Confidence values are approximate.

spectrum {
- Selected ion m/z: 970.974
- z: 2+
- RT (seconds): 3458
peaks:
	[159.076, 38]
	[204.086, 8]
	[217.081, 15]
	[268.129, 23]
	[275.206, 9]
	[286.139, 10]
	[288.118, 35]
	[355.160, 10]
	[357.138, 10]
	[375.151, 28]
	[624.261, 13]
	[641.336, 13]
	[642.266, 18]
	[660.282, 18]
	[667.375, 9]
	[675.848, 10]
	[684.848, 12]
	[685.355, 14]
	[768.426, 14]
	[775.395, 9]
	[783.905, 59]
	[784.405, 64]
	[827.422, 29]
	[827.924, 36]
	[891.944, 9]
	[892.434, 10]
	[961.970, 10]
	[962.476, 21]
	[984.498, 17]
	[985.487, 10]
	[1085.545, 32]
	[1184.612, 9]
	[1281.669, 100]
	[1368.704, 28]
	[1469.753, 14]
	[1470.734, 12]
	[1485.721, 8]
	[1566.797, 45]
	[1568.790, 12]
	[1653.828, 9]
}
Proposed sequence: SAESPTSPVTSETGSTFKK - 99%
Modified residues: none | Formula: C82H133N21O33 | Calculated monoisotopic mass: 1939.9375 Da | Share of listed intensity explained: 90% | Bond coverage: 12 of 18 | Source protein: A-kinase anchor protein 12 (AKAP12, Q02952) | Residues: 280-298
Fragment ions: 159.076 = b2, 217.081 = internal ES, 268.129 = internal SPT-H2O, 275.206 = y2, 286.139 = internal SPT, 288.118 = b3, 357.138 = b4-H2O, 375.151 = b4, 641.336 = y12++, 642.266 = b7-H2O, 660.282 = b7, 667.375 = y6, 675.848 = y13-H2O++, 684.848 = y13++, 685.355 = y13++ iso1, 768.426 = y7, 775.395 = y15-NH3++, 783.905 = y15++, 784.405 = y15++ iso1, 827.422 = y16++, 827.924 = y16++ iso1, 891.944 = y17++, 961.970 = precursor-H2O++, 962.476 = precursor-H2O++ iso1, 984.498 = y9, 1085.545 = y10, 1184.612 = y11, 1281.669 = y12, 1368.704 = y13, 1469.753 = y14, 1566.797 = y15, 1653.828 = y16

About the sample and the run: Species in the dataset: Homo sapiens and Mus musculus. Proteolytic enzyme: trypsin. Spectra from Q Exactive.